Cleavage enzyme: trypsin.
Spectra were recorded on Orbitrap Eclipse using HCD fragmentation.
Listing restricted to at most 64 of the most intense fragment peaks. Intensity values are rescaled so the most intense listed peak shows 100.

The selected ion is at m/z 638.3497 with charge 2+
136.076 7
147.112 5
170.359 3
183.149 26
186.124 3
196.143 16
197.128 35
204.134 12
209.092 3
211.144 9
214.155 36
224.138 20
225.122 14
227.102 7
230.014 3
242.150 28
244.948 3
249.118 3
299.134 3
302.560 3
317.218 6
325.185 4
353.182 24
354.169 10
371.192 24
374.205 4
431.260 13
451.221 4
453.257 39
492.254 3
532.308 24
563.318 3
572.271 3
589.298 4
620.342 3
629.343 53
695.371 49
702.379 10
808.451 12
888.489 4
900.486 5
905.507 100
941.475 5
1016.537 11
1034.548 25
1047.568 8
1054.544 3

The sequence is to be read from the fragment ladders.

A neutral mass of 1274.685 Da follows from the precursor at m/z 638.3497 with charge 2+.

y ions: C-terminus first, starting mass water plus a proton (19.018):
y1 147.112: +128.094 = K
y2 204.134: +57.022 = G
y3 317.218: +113.084 = L/I
y4 431.260: +114.042 = N
y5 532.308: +101.048 = T
y6 695.371: +163.063 = Y
y7 808.451: +113.080 = L/I
y8 905.507: +97.056 = P
y9 1034.548: +129.041 = E
The last y ion falls 241.14 short of MH+, which corresponds to possibly L/I + Q (order not shown)

Beginning at a proton (1.007), read the b ions from the N-terminus:
b2 242.150: +241.143 = possibly L/I + Q (order not shown)
b3 371.192: +129.042 = E

Sequence with mass gaps: <gap 241.143>EPLYTNLGK. Leu and Ile weigh the same, so both are written L.

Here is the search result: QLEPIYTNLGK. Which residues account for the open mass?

Gap 241.143 -> QL (241.143)
The peptide's calculated mass is 1274.687 Da.

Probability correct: 99%
Assignments: 136.076 Imm-Y, 147.112 y1, 183.149 internal-PI-CO, 186.124 y2-H2O, 204.134 y2, 209.092 internal-EP-H2O, 211.144 internal-PI, 214.155 a2, 224.138 b2-H2O, 225.122 b2-NH3, 227.102 internal-EP, 242.150 b2, 317.218 y3, 353.182 b3-H2O, 354.169 b3-NH3, 371.192 b3, 374.205 internal-PIY, 431.260 y4, 451.221 b4-NH3, 453.257 y8 2+, 532.308 y5, 563.318 b5-H2O, 589.298 internal-PIYTN, 629.343 precursor-H2O 2+, 695.371 y6, 702.379 internal-PIYTNL, 808.451 y7, 905.507 y8, 941.475 b8-H2O, 1016.537 y9-H2O, 1034.548 y9, 1054.544 b9-H2O